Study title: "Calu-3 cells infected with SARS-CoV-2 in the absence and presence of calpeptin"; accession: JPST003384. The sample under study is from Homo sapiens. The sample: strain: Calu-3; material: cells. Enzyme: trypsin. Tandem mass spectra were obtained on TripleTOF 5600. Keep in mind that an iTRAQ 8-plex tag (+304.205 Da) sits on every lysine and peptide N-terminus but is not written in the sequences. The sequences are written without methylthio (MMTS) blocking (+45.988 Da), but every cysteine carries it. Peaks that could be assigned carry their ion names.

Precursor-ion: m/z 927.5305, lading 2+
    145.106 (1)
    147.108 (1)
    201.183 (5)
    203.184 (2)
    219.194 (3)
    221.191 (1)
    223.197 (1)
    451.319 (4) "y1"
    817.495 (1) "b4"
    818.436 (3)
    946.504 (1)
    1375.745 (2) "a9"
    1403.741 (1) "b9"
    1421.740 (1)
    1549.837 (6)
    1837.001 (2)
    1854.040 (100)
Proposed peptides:
* VRQEESEQIK	low
Neutral mass: 1853.046 Da